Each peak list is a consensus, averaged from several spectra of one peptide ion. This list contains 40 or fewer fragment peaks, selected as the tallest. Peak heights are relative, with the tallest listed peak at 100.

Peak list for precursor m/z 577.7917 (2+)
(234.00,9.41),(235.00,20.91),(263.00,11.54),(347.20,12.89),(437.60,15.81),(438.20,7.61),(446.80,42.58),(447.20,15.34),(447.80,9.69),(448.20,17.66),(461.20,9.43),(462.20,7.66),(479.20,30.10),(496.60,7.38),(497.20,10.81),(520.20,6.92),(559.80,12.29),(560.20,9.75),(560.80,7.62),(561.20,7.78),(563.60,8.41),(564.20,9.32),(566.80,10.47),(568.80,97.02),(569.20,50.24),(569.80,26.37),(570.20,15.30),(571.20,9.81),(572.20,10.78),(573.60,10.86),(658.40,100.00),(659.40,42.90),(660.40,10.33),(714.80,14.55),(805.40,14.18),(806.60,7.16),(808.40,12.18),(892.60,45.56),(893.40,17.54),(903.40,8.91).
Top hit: DFSM[+15.9949]PLTISK (prob. 99%)
Elemental formula: C51H83N11O17S | Monoisotopic mass: 1153.5689 Da
Peak labels:
(234.00,9.41) (y2),(235.00,20.91) (a2),(263.00,11.54) (b2),(347.20,12.89) (y3),(437.60,15.81) (?),(438.20,7.61) (?),(446.80,42.58) (y8²⁺),(447.20,15.34) (?),(447.80,9.69) (?),(448.20,17.66) (y4),(461.20,9.43) (?),(462.20,7.66) (?),(479.20,30.10) (b4-H2O),(496.60,7.38) (?),(497.20,10.81) (b4),(520.20,6.92) (y9²⁺),(559.80,12.29) (?),(560.20,9.75) (?),(560.80,7.62) (?),(561.20,7.78) (?),(563.60,8.41) (?),(564.20,9.32) (?),(566.80,10.47) (?),(568.80,97.02) (p-H2O²⁺),(569.20,50.24) (?),(569.80,26.37) (?),(570.20,15.30) (?),(571.20,9.81) (?),(572.20,10.78) (?),(573.60,10.86) (?),(658.40,100.00) (y6),(659.40,42.90) (y6 13C),(660.40,10.33) (?),(714.80,14.55) (?),(805.40,14.18) (y7),(806.60,7.16) (y7 13C),(808.40,12.18) (b7),(892.60,45.56) (y8),(893.40,17.54) (y8 13C),(903.40,8.91) (b8-H2O).

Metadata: In terms of species, the sample is from Danio rerio. Peptides were fragmented with CID. Fragment m/z values are accurate only to about 0.5.